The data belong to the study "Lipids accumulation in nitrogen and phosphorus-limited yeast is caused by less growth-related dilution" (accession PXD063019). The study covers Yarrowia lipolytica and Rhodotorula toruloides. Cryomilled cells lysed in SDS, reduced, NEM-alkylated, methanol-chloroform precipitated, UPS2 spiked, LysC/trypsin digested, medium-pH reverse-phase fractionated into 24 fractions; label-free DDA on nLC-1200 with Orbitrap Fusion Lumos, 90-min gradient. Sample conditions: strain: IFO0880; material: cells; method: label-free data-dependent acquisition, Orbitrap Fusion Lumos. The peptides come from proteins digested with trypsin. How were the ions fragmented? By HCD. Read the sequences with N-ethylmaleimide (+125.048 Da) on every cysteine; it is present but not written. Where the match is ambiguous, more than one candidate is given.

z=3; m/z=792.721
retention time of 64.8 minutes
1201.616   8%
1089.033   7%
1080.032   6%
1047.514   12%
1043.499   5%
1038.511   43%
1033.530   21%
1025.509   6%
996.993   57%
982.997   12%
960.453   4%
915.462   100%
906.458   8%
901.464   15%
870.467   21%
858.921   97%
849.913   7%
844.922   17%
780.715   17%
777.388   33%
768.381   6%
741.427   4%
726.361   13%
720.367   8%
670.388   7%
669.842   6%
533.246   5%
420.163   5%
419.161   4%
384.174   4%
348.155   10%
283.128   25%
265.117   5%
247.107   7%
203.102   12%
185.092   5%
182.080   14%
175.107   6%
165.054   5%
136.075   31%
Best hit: RIDTLAAEYPAHTNYLYTTY
Confidence: almost certain
Next best: none
PTMs: none
Chemical formula: C109H158N26O34
Explained intensity: 81%
Peak assignments:
136.075: imm(Y)
175.107: int. TT-CO
182.080: y1
185.092: int. TT-H2O
203.102: int. TT
265.117: y2-H2O
283.128: y2
384.174: y3
669.842: b12++
670.388: b6
720.367: b13++
741.427: b7
768.381: b14-H2O++
777.388: b14++
849.913: b15-H2O++
858.921: b15++
870.467: b8
906.458: b16-H2O++
915.462: b16++
996.993: b17++
1033.530: b9
1038.511: b18-H2O++
1047.514: b18++
1089.033: b19-H2O++
1201.616: b11